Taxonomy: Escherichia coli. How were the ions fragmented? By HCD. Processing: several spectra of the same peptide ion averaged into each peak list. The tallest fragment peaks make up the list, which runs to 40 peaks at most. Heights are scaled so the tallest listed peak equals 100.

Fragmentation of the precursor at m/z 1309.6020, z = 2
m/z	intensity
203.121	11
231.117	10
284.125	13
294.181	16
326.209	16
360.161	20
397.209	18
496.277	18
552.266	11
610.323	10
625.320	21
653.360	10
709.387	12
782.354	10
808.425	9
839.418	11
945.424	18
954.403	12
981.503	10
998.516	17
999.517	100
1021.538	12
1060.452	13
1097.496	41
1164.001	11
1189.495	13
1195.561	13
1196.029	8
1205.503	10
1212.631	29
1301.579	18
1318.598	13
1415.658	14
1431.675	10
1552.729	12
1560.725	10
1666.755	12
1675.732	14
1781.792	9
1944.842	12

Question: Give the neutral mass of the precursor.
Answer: Applying (m/z − 1.00728) × 2 yields 2617.189 Da.

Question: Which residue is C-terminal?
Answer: Lysine (K).

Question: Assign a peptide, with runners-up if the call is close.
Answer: M(ox)VEIGKYDNHLLEDYTEEEFK
Confidence: 99%
Not ruled out: none in contention

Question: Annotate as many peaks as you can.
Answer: 294.181 (y2); 552.266 (y4); 782.354 (y6); 945.424 (y7); 1060.452 (y8); 1189.495 (y9); 1415.658 (y11); 1552.729 (y12); 1666.755 (y13); 1781.792 (y14); 1944.842 (y15)

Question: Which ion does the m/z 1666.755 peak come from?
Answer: The signal at m/z 1666.755 corresponds to y13, namely the last 13 residues (NHLLEDYTEEEFK), charge 1+.

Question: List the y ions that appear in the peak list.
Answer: y2, y4, y6, y7, y8, y9, y11, y12, y13, y14 and y15.